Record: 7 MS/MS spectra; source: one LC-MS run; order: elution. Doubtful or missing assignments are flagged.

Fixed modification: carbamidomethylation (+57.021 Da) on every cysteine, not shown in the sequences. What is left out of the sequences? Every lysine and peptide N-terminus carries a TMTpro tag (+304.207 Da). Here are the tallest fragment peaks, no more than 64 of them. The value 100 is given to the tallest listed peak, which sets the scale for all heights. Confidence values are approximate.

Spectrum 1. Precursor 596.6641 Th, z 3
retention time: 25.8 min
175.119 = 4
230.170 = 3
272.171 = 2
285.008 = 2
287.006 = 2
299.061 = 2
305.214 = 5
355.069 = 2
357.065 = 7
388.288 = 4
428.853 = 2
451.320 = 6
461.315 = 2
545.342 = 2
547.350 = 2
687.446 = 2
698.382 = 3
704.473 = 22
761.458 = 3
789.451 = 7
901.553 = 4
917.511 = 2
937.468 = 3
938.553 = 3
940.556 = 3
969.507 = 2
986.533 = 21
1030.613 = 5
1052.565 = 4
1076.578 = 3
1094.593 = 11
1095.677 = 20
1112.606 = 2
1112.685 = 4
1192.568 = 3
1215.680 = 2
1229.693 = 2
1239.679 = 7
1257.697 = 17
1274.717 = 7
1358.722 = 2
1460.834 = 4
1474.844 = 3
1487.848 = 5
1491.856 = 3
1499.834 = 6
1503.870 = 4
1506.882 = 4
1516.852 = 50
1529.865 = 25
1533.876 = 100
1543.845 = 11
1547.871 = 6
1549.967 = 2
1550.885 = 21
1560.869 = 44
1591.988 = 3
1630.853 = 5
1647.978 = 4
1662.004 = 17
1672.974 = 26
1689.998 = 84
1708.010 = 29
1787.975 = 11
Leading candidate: RAQEQS(ph)PRK
Confidence: good, 90%
Error: +0.2 ppm
Explained intensity: 14%
Protein match: Cytokine-like nuclear factor N-PAC (Glyr1, Q922P9)
Assigned peaks:
175.119 = 4 ?
230.170 = 3 ?
272.171 = 2 ?
285.008 = 2 ?
287.006 = 2 ?
299.061 = 2 ?
305.214 = 5 tag ion
355.069 = 2 ?
357.065 = 7 ?
388.288 = 4 ?
428.853 = 2 ?
451.320 = 6 y1
461.315 = 2 b1
545.342 = 2 ?
547.350 = 2 ?
687.446 = 2 y3-NH3
698.382 = 3 ?
704.473 = 22 y3
761.458 = 3 a4
789.451 = 7 b4
901.553 = 4 y5-H3PO4
917.511 = 2 b5
937.468 = 3 ?
938.553 = 3 ?
940.556 = 3 ?
969.507 = 2 ?
986.533 = 21 b6-H3PO4
1030.613 = 5 ?
1052.565 = 4 ?
1076.578 = 3 ?
1094.593 = 11 ?
1095.677 = 20 ?
1112.606 = 2 ?
1112.685 = 4 ?
1192.568 = 3 ?
1215.680 = 2 ?
1229.693 = 2 y8-H3PO4
1239.679 = 7 b8-H3PO4
1257.697 = 17 ?
1274.717 = 7 ?
1358.722 = 2 ?
1460.834 = 4 ?
1474.844 = 3 ?
1487.848 = 5 ?
1491.856 = 3 ?
1499.834 = 6 ?
1503.870 = 4 ?
1506.882 = 4 ?
1516.852 = 50 ?
1529.865 = 25 ?
1533.876 = 100 ?
1543.845 = 11 ?
1547.871 = 6 ?
1549.967 = 2 ?
1550.885 = 21 ?
1560.869 = 44 ?
1591.988 = 3 ?
1630.853 = 5 ?
1647.978 = 4 ?
1662.004 = 17 ?
1672.974 = 26 ?
1689.998 = 84 ?
1708.010 = 29 ?
1787.975 = 11 p

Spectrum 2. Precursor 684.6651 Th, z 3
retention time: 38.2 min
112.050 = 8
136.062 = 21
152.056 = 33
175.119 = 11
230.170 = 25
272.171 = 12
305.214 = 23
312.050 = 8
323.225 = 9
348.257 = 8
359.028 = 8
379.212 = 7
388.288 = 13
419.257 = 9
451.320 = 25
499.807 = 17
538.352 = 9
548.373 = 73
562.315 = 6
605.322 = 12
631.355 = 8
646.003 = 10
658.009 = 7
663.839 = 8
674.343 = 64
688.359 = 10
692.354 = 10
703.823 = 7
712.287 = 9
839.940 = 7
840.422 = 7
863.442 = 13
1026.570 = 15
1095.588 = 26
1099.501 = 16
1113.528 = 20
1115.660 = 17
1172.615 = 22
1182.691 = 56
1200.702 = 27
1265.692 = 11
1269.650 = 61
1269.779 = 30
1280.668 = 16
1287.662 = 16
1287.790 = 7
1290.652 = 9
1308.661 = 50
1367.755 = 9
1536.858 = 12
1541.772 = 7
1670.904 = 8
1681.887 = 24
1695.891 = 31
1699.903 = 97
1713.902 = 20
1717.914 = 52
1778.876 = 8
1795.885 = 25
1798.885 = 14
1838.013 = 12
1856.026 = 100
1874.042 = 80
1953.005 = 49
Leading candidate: NEGS(ph)PSPRQS(ph)PK
Confidence: good, 85%
Runners-up: NEGSPS(ph)PRQS(ph)PK (speculative, 10%)
The doubt is over which residue is modified.
Error: -0.0 ppm
Explained intensity: 21%
Protein match: Zinc finger CCCH domain-containing protein 13 (Zc3h13, E9Q784)
Assigned peaks for the first candidate:
112.050 = 8 ?
136.062 = 21 ?
152.056 = 33 ?
175.119 = 11 ?
230.170 = 25 ?
272.171 = 12 ?
305.214 = 23 tag ion
312.050 = 8 ?
323.225 = 9 ?
348.257 = 8 ?
359.028 = 8 ?
379.212 = 7 ?
388.288 = 13 ?
419.257 = 9 b1
451.320 = 25 y1
499.807 = 17 y6-H3PO4^2
538.352 = 9 ?
548.373 = 73 y2
562.315 = 6 ?
605.322 = 12 b3
631.355 = 8 ?
646.003 = 10 ?
658.009 = 7 ?
663.839 = 8 ?
674.343 = 64 b4-H3PO4
688.359 = 10 ?
692.354 = 10 ?
703.823 = 7 b10-H3PO4^2
712.287 = 9 ?
839.940 = 7 ?
840.422 = 7 ?
863.442 = 13 ?
1026.570 = 15 ?
1095.588 = 26 ?
1099.501 = 16 ?
1113.528 = 20 ?
1115.660 = 17 ?
1172.615 = 22 ?
1182.691 = 56 y8-H3PO4
1200.702 = 27 ?
1265.692 = 11 ?
1269.650 = 61 ?
1269.779 = 30 ?
1280.668 = 16 y8
1287.662 = 16 ?
1287.790 = 7 ?
1290.652 = 9 ?
1308.661 = 50 ?
1367.755 = 9 ?
1536.858 = 12 ?
1541.772 = 7 ?
1670.904 = 8 ?
1681.887 = 24 ?
1695.891 = 31 ?
1699.903 = 97 ?
1713.902 = 20 ?
1717.914 = 52 ?
1778.876 = 8 ?
1795.885 = 25 ?
1798.885 = 14 ?
1838.013 = 12 ?
1856.026 = 100 ?
1874.042 = 80 ?
1953.005 = 49 ?

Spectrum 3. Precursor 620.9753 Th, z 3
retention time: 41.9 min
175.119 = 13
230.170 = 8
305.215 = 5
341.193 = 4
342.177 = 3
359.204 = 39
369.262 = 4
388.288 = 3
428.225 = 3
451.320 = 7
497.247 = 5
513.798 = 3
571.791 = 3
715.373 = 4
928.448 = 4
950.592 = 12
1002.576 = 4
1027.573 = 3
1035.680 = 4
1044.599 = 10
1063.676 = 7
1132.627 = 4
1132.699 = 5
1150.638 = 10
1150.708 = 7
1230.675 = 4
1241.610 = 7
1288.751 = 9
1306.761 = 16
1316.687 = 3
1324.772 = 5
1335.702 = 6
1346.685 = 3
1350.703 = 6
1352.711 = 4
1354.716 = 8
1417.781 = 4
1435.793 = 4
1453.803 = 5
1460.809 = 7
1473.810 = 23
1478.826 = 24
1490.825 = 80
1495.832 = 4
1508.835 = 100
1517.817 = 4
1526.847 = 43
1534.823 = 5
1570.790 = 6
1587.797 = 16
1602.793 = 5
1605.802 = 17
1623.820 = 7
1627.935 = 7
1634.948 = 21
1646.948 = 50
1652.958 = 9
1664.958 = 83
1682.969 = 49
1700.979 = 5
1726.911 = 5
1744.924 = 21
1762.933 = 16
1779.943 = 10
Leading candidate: KSGS(ph)ISSS(ph)PSR
Confidence: tentative, 60%
Runners-up: KS(ph)GSISSS(ph)PSR (speculative, 20%)
The doubt is over which residue is modified.
Assigned peaks for the first candidate:
175.119 = 13 y1
230.170 = 8 ?
305.215 = 5 tag ion
341.193 = 4 y3-H2O
342.177 = 3 y3-NH3
359.204 = 39 y3
369.262 = 4 b1^2
388.288 = 3 ?
428.225 = 3 y4-H3PO4
451.320 = 7 ?
497.247 = 5 ?
513.798 = 3 ?
571.791 = 3 ?
715.373 = 4 y7-H3PO4
928.448 = 4 ?
950.592 = 12 b4-H3PO4
1002.576 = 4 ?
1027.573 = 3 ?
1035.680 = 4 ?
1044.599 = 10 ?
1063.676 = 7 b5-H3PO4
1132.627 = 4 ?
1132.699 = 5 ?
1150.638 = 10 ?
1150.708 = 7 b6-H3PO4
1230.675 = 4 b6-H2O
1241.610 = 7 ?
1288.751 = 9 ?
1306.761 = 16 ?
1316.687 = 3 ?
1324.772 = 5 ?
1335.702 = 6 b7
1346.685 = 3 ?
1350.703 = 6 ?
1352.711 = 4 ?
1354.716 = 8 ?
1417.781 = 4 ?
1435.793 = 4 ?
1453.803 = 5 ?
1460.809 = 7 ?
1473.810 = 23 ?
1478.826 = 24 ?
1490.825 = 80 ?
1495.832 = 4 ?
1508.835 = 100 ?
1517.817 = 4 ?
1526.847 = 43 ?
1534.823 = 5 ?
1570.790 = 6 ?
1587.797 = 16 ?
1602.793 = 5 ?
1605.802 = 17 ?
1623.820 = 7 ?
1627.935 = 7 ?
1634.948 = 21 ?
1646.948 = 50 ?
1652.958 = 9 ?
1664.958 = 83 ?
1682.969 = 49 ?
1700.979 = 5 ?
1726.911 = 5 ?
1744.924 = 21 ?
1762.933 = 16 ?
1779.943 = 10 ?

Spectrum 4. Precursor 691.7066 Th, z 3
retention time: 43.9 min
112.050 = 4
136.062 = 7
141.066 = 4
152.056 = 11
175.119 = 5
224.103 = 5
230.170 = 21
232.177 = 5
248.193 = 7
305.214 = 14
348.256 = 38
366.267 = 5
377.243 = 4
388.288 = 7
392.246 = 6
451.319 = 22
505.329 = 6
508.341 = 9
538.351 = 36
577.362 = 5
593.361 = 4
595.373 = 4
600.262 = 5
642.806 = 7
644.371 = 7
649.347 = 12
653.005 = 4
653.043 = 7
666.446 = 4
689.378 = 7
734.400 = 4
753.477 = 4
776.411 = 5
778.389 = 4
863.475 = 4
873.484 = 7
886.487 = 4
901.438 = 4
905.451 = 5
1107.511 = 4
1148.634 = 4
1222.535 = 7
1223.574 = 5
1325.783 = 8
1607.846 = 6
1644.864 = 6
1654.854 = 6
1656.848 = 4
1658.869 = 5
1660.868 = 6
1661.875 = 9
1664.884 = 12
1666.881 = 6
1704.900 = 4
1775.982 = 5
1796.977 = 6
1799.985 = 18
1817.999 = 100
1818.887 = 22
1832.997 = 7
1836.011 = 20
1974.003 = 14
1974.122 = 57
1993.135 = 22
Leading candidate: GTADETS(ph)KSGK
Confidence: speculative, 35%
Runners-up: GTADET(ph)SKSGK (speculative, 30%); GTADETSKS(ph)GK (speculative, 25%)
The doubt is over which residue is modified.
Protein match: AP-2 complex subunit mu (Ap2m1, P84091)
Assigned peaks for the first candidate:
112.050 = 4 ?
136.062 = 7 ?
141.066 = 4 ?
152.056 = 11 ?
175.119 = 5 ?
224.103 = 5 ?
230.170 = 21 ?
232.177 = 5 ?
248.193 = 7 ?
305.214 = 14 tag ion
348.256 = 38 ?
366.267 = 5 ?
377.243 = 4 ?
388.288 = 7 ?
392.246 = 6 ?
451.319 = 22 y1
505.329 = 6 ?
508.341 = 9 y2
538.351 = 36 ?
577.362 = 5 y3-H2O
593.361 = 4 ?
595.373 = 4 y3
600.262 = 5 ?
642.806 = 7 ?
644.371 = 7 ?
649.347 = 12 b4
653.005 = 4 ?
653.043 = 7 ?
666.446 = 4 ?
689.378 = 7 ?
734.400 = 4 b9-H3PO4^2
753.477 = 4 ?
776.411 = 5 ?
778.389 = 4 b5
863.475 = 4 ?
873.484 = 7 ?
886.487 = 4 ?
901.438 = 4 ?
905.451 = 5 ?
1107.511 = 4 ?
1148.634 = 4 ?
1222.535 = 7 ?
1223.574 = 5 ?
1325.783 = 8 ?
1607.846 = 6 ?
1644.864 = 6 ?
1654.854 = 6 ?
1656.848 = 4 ?
1658.869 = 5 ?
1660.868 = 6 ?
1661.875 = 9 ?
1664.884 = 12 ?
1666.881 = 6 ?
1704.900 = 4 ?
1775.982 = 5 ?
1796.977 = 6 ?
1799.985 = 18 ?
1817.999 = 100 ?
1818.887 = 22 ?
1832.997 = 7 ?
1836.011 = 20 ?
1974.003 = 14 ?
1974.122 = 57 ?
1993.135 = 22 ?

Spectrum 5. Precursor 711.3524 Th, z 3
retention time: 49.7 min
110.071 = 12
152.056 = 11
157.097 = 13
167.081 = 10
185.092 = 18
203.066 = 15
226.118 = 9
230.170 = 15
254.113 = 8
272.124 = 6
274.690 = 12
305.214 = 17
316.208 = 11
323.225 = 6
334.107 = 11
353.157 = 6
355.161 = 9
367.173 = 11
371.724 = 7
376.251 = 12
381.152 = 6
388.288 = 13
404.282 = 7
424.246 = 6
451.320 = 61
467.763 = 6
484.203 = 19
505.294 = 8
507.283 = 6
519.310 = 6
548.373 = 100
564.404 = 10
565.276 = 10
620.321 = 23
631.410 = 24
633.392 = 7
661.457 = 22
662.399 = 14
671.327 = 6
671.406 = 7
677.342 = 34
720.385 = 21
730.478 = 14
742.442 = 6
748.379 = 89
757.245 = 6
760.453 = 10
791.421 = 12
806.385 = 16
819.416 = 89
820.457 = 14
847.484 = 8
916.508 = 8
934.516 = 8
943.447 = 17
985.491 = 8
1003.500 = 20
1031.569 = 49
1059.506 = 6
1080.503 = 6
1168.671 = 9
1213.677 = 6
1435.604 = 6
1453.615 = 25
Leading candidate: AEDGAAPSPSSET(ph)PK
Confidence: firm, 98%
Error: +1.0 ppm
Explained intensity: 65%
Protein match: Myristoylated alanine-rich C-kinase substrate (Marcks, P26645)
Assigned peaks:
110.071 = 12 ?
152.056 = 11 ?
157.097 = 13 int(PS-CO)
167.081 = 10 int(PS-H2O)
185.092 = 18 int(PS)
203.066 = 15 ?
226.118 = 9 ?
230.170 = 15 ?
254.113 = 8 int(SPS-H2O)
272.124 = 6 int(SPS)
274.690 = 12 y2^2
305.214 = 17 tag ion
316.208 = 11 y3-H3PO4^2
323.225 = 6 ?
334.107 = 11 ?
353.157 = 6 ?
355.161 = 9 ?
367.173 = 11 ?
371.724 = 7 ?
376.251 = 12 b1
381.152 = 6 ?
388.288 = 13 ?
404.282 = 7 ?
424.246 = 6 y5-H3PO4^2
451.320 = 61 y1
467.763 = 6 y6-H3PO4^2
484.203 = 19 ?
505.294 = 8 b2
507.283 = 6 ?
519.310 = 6 ?
548.373 = 100 y2
564.404 = 10 ?
565.276 = 10 y7^2
620.321 = 23 b3
631.410 = 24 y3-H3PO4
633.392 = 7 ?
661.457 = 22 ?
662.399 = 14 ?
671.327 = 6 ?
671.406 = 7 ?
677.342 = 34 b4
720.385 = 21 a5
730.478 = 14 ?
742.442 = 6 ?
748.379 = 89 b5
757.245 = 6 ?
760.453 = 10 y4-H3PO4
791.421 = 12 a6
806.385 = 16 ?
819.416 = 89 b6
820.457 = 14 ?
847.484 = 8 y5-H3PO4
916.508 = 8 ?
934.516 = 8 y6-H3PO4
943.447 = 17 ?
985.491 = 8 b8-H2O
1003.500 = 20 b8
1031.569 = 49 y7-H3PO4
1059.506 = 6 ?
1080.503 = 6 ?
1168.671 = 9 ?
1213.677 = 6 ?
1435.604 = 6 ?
1453.615 = 25 ?

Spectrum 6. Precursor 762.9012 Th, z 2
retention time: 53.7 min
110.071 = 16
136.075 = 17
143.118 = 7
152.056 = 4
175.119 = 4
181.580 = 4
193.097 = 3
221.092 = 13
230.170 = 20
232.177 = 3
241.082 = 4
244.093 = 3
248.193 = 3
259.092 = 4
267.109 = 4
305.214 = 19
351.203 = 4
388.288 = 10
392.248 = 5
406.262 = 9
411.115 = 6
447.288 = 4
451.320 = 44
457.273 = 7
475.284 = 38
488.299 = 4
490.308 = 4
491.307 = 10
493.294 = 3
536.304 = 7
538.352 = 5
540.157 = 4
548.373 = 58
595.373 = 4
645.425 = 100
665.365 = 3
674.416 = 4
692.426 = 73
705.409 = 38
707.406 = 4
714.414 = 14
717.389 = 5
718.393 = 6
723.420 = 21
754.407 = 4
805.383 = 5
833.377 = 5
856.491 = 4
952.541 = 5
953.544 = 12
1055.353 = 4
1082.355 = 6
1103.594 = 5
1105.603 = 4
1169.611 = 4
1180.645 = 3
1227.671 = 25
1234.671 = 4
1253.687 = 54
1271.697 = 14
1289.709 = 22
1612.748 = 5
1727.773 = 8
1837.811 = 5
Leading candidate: TS(ph)PYPGSK
Confidence: good, 95%
Error: -0.2 ppm
Explained intensity: 28%
Protein match: ADP-ribose pyrophosphatase, mitochondrial (Nudt9, Q8BVU5)
Assigned peaks:
110.071 = 16 ?
136.075 = 17 imm. Y
143.118 = 7 ?
152.056 = 4 ?
175.119 = 4 ?
181.580 = 4 ?
193.097 = 3 ?
221.092 = 13 ?
230.170 = 20 ?
232.177 = 3 ?
241.082 = 4 ?
244.093 = 3 ?
248.193 = 3 ?
259.092 = 4 ?
267.109 = 4 ?
305.214 = 19 tag ion
351.203 = 4 ?
388.288 = 10 ?
392.248 = 5 ?
406.262 = 9 b1
411.115 = 6 ?
447.288 = 4 ?
451.320 = 44 y1
457.273 = 7 ?
475.284 = 38 b2-H3PO4
488.299 = 4 ?
490.308 = 4 ?
491.307 = 10 ?
493.294 = 3 ?
536.304 = 7 ?
538.352 = 5 y2
540.157 = 4 ?
548.373 = 58 ?
595.373 = 4 y3
645.425 = 100 ?
665.365 = 3 ?
674.416 = 4 y4-H2O
692.426 = 73 y4
705.409 = 38 ?
707.406 = 4 ?
714.414 = 14 ?
717.389 = 5 ?
718.393 = 6 ?
723.420 = 21 ?
754.407 = 4 ?
805.383 = 5 a4
833.377 = 5 b4
856.491 = 4 ?
952.541 = 5 y6
953.544 = 12 ?
1055.353 = 4 ?
1082.355 = 6 ?
1103.594 = 5 ?
1105.603 = 4 ?
1169.611 = 4 ?
1180.645 = 3 ?
1227.671 = 25 ?
1234.671 = 4 ?
1253.687 = 54 ?
1271.697 = 14 ?
1289.709 = 22 ?
1612.748 = 5 ?
1727.773 = 8 ?
1837.811 = 5 ?

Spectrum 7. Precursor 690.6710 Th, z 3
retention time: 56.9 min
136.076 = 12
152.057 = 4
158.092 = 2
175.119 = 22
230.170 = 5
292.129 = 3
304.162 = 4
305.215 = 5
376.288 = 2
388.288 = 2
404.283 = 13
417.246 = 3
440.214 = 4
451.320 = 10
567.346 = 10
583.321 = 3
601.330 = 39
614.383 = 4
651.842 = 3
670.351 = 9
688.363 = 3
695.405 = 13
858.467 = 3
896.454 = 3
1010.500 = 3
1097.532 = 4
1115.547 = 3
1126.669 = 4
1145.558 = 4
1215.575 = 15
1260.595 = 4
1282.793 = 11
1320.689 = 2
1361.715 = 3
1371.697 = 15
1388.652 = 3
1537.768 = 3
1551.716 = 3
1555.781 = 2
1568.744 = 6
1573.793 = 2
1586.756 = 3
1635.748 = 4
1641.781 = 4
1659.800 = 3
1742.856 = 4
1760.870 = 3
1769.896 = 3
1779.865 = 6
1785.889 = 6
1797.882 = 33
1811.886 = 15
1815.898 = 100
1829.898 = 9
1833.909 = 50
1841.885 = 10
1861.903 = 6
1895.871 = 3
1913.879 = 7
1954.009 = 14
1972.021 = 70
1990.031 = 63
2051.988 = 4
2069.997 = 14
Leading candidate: VYQYSNSRS(ph)PSLER
Confidence: good, 90%
Error: +0.4 ppm
Explained intensity: 27%
Protein match: Zinc finger E-box-binding homeobox 2 (Zeb2, Q9R0G7)
Assigned peaks:
136.076 = 12 imm. Y
152.057 = 4 ?
158.092 = 2 y1-NH3
175.119 = 22 y1
230.170 = 5 ?
292.129 = 3 ?
304.162 = 4 y2
305.215 = 5 tag ion
376.288 = 2 a1
388.288 = 2 ?
404.283 = 13 b1
417.246 = 3 y3
440.214 = 4 ?
451.320 = 10 ?
567.346 = 10 b2
583.321 = 3 y5-H2O
601.330 = 39 y5
614.383 = 4 ?
651.842 = 3 b8^2
670.351 = 9 y6-H3PO4
688.363 = 3 ?
695.405 = 13 b3
858.467 = 3 b4
896.454 = 3 ?
1010.500 = 3 ?
1097.532 = 4 ?
1115.547 = 3 ?
1126.669 = 4 ?
1145.558 = 4 ?
1215.575 = 15 ?
1260.595 = 4 ?
1282.793 = 11 ?
1320.689 = 2 ?
1361.715 = 3 ?
1371.697 = 15 b9-H3PO4
1388.652 = 3 ?
1537.768 = 3 ?
1551.716 = 3 ?
1555.781 = 2 b11-H3PO4
1568.744 = 6 y13-H3PO4
1573.793 = 2 ?
1586.756 = 3 ?
1635.748 = 4 b11-H2O
1641.781 = 4 ?
1659.800 = 3 ?
1742.856 = 4 ?
1760.870 = 3 ?
1769.896 = 3 ?
1779.865 = 6 ?
1785.889 = 6 ?
1797.882 = 33 ?
1811.886 = 15 ?
1815.898 = 100 ?
1829.898 = 9 ?
1833.909 = 50 ?
1841.885 = 10 ?
1861.903 = 6 ?
1895.871 = 3 b13
1913.879 = 7 ?
1954.009 = 14 ?
1972.021 = 70 ?
1990.031 = 63 ?
2051.988 = 4 ?
2069.997 = 14 p

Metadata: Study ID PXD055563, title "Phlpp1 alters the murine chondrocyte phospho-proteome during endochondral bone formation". The sample originates from Mus musculus. The sample: material: chondrocytes; extract: phosphopeptide enriched (Fe-NTA); fraction: 10. The digest was prepared with trypsin. Tandem mass spectra were obtained on Orbitrap Fusion Lumos.